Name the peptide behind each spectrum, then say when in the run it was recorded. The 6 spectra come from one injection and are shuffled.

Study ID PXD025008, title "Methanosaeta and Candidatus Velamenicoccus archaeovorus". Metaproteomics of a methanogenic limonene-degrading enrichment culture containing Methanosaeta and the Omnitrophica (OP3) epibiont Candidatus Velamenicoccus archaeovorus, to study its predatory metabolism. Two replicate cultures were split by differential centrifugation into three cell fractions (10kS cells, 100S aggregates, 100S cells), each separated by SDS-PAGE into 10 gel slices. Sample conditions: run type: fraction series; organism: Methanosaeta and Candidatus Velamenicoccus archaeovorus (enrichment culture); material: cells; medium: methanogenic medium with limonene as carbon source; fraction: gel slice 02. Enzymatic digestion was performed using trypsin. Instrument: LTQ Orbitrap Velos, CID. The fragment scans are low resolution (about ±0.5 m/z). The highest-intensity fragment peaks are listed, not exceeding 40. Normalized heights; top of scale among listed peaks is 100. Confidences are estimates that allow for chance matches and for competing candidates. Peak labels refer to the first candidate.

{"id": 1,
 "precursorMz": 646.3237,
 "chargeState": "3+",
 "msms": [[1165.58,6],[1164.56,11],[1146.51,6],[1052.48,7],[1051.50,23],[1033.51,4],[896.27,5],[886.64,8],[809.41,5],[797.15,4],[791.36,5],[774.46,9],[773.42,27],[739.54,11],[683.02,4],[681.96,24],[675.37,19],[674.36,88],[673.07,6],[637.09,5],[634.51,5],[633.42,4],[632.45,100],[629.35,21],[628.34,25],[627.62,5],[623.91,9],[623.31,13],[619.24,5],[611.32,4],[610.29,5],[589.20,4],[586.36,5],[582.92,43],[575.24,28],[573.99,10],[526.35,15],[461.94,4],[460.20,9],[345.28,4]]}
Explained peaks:
345.28: y3
460.20: y4
575.24: y5
674.36: y6
773.42: y7
886.64: y8
610.29: b5
809.41: b7
461.94: b8^2
1051.50: b9
526.35: b9^2
1164.56: b10
582.92: b10^2
632.45: b11^2
681.96: b12^2
739.54: b13^2
797.15: b14^2
791.36: b7-18
1033.51: b9-18
1146.51: b10-18
573.99: b10-18^2
623.31: b11-18^2
673.07: b12-18^2
675.37: y6 isotope
774.46: y7 isotope
1052.48: b9 isotope
1165.58: b10 isotope
Match: ESVFM(ox)QALELVVDDPTK 0.99
RT: 75.5 min

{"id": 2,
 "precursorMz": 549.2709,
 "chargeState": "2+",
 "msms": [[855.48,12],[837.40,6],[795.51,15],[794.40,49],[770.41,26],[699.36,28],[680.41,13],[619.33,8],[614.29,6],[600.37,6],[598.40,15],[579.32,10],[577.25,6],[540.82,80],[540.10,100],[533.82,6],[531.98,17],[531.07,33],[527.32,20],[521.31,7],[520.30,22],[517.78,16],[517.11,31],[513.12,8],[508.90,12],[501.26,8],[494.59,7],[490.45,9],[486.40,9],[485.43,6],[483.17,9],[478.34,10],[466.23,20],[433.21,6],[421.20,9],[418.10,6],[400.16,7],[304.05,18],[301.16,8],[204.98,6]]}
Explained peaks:
466.23: y4
579.32: y5
680.41: y6
794.40: y7
204.98: b2
304.05: b3
418.10: b4
400.16: b4-18
501.26: b5-18
614.29: b6-18
540.10: parent-18^2
795.51: y7 isotope
Match: M(ox)GVNTITM(ox)AK 0.99
RT: 18.3 min

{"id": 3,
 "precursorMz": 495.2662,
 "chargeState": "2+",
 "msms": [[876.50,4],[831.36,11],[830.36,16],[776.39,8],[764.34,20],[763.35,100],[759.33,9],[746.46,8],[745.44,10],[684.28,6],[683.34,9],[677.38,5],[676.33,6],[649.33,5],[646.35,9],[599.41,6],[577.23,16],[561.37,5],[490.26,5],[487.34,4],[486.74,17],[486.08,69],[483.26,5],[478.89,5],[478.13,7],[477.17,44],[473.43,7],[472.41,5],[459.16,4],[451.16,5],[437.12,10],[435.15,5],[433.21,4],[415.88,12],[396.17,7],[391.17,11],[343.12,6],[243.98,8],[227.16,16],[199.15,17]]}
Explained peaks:
391.17: y3
490.26: y4
561.37: y5
676.33: y6
763.35: y7
876.50: y8
227.16: b2
599.41: b6
745.44: y7-18
483.26: b5-17
199.15: a2
486.08: parent-18^2
764.34: y7 isotope
Match: IISDAVSER 0.99
RT: 24.3 min

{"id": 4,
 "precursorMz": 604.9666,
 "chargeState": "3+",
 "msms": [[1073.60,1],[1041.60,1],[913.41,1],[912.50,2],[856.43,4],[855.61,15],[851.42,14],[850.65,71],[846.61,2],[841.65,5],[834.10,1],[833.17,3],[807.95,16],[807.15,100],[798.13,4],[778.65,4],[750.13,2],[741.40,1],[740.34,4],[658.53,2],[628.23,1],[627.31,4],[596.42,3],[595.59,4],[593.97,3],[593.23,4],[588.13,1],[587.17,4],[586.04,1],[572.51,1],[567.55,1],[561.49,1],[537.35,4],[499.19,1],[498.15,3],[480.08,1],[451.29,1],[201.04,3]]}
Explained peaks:
498.15: y4
627.31: y5
740.34: y6
855.61: y7
912.50: y8
778.65: y14^2
807.15: y15^2
850.65: y16^2
201.04: b2
537.35: b11^2
593.97: b12^2
658.53: b13^2
499.19: y4 isotope
628.23: y5 isotope
741.40: y6 isotope
856.43: y7 isotope
913.41: y8 isotope
Match: ISGGSKIEEGDLEYSTK 0.99
RT: 31.9 min

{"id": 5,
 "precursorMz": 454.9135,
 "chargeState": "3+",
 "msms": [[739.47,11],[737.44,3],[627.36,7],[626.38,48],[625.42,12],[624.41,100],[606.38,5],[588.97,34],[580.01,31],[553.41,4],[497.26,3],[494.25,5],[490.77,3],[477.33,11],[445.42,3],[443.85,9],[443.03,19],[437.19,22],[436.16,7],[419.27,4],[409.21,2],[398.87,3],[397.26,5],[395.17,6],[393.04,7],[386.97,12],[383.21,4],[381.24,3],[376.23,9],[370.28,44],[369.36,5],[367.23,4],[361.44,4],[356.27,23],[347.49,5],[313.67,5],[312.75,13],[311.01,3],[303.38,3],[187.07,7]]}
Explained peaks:
376.23: y4
477.33: y5
624.41: y6
312.75: y6^2
737.44: y7
369.36: y7^2
490.77: y9^2
588.97: y11^2
187.07: b2
383.21: b4
497.26: b5
626.38: b6
739.47: b7
370.28: b7^2
606.38: y6-18
580.01: y11-18^2
625.42: y6 isotope
627.36: b6 isotope
Match: VSPVNEIFTGTAK 0.99
RT: 47.5 min

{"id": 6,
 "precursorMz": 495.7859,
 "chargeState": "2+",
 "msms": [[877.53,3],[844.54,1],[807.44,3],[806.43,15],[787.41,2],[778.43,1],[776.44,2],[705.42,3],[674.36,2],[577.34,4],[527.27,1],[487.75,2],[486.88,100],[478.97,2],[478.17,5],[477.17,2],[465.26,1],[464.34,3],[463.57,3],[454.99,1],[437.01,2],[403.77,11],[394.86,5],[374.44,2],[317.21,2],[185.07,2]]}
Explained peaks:
317.21: y3
577.34: y5
705.42: y6
806.43: y7
403.77: y7^2
877.53: y8
527.27: b5
674.36: b6
787.41: b7
844.54: b8
394.86: y7-18^2
486.88: parent-18^2
807.44: y7 isotope
Match: IATQLM(ox)LGK 0.99
RT: 31.2 min